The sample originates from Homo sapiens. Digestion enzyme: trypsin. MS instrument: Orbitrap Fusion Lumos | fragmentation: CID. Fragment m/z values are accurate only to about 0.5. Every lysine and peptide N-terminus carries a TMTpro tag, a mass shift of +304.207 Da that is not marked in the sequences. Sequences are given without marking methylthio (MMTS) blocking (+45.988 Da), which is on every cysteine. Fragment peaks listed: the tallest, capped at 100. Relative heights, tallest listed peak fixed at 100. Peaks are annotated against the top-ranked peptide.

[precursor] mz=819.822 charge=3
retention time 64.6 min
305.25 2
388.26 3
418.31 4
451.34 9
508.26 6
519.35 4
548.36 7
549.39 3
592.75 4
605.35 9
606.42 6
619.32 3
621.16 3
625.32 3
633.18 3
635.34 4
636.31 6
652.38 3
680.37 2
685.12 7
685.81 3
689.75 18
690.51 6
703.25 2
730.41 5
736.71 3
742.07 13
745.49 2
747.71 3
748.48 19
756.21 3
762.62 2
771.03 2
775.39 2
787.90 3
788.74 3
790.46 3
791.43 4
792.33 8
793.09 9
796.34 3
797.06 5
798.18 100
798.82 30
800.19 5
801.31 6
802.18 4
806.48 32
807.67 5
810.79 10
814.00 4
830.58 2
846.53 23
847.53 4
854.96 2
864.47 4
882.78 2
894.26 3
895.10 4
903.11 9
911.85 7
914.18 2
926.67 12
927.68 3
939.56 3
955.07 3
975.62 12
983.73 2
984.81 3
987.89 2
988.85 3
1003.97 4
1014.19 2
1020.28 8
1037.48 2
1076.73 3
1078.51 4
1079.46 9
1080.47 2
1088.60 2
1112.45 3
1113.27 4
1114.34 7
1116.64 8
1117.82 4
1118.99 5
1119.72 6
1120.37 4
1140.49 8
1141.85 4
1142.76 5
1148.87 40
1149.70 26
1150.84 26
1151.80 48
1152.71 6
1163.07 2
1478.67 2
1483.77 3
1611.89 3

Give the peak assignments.
y1 (451.34), y2 (508.26), y5 (846.53), y7 (1088.60), b7++ (742.07), b8 (1611.89), b8++ (806.48), y6 or b11++ (975.62), y5 isotope (847.53)

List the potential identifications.
VFQKEEIEPLQGK
How sure: 98%
Next best: none

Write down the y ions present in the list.
y1, y2, y5 and y7.